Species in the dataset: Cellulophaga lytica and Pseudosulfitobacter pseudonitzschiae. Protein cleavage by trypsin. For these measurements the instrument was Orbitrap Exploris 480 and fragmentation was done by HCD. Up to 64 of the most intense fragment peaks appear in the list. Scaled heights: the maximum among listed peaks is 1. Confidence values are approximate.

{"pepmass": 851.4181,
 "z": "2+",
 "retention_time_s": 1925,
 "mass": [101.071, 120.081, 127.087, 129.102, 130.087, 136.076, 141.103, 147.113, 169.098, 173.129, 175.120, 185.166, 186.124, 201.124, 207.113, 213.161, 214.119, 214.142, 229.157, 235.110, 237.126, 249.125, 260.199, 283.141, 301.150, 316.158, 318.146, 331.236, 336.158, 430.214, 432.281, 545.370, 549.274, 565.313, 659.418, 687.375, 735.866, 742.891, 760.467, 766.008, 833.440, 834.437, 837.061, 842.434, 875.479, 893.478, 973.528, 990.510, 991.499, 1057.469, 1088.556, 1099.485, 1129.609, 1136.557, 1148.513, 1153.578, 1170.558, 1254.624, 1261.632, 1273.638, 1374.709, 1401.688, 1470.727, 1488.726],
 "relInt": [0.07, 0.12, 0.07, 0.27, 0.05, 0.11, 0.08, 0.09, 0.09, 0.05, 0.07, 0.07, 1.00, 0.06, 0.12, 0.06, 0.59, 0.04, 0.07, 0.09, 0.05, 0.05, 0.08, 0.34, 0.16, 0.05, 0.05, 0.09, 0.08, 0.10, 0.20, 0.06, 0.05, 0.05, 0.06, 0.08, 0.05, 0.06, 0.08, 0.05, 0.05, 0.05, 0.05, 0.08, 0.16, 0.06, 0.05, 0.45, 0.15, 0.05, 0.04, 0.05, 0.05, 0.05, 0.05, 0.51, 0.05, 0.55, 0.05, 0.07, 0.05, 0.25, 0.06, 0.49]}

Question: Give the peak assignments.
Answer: 147.113 y1 +K, 260.199 y2 +L, 331.236 y3 +A, 432.281 y4 +T, 545.370 y5 +I, 659.418 y6 +N, 760.467 y7 +T, 875.479 y8 +D, 990.510 y9 +D, 1153.578 y10 +Y, 1254.624 y11 +T, 1401.688 y12 +F, 1488.726 y13 +S, 214.119 b2 +NV, 301.150 b3 +S, 549.274 b5 +FT, 129.102 y1-18, 130.087 y1-17, 1136.557 y10-17, 1470.727 y13-18, 735.866 y13-18(2+), 283.141 b3-18, 430.214 b4-18, 186.124 a2, 207.113 internal SF-28, 235.110 internal SF, 249.125 internal FT, 318.146 internal SFT-18, 336.158 internal SFT, 120.081 imm. F, 136.076 imm. Y

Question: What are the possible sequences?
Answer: NVSFTYDDTNITALK
Confidence: fairly confident, 90%
Not ruled out: none in contention

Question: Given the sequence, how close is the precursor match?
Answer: From the calculated m/z, 851.4201, an error of -2.4 ppm follows.

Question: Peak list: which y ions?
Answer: y1, y2, y3, y4, y5, y6, y7, y8, y9, y10, y11, y12 and y13.

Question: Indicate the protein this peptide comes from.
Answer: Xenobiotic-transporting ATPase (Celly_0130, F0RG05, Cellulophaga lytica), residues 347 to 361.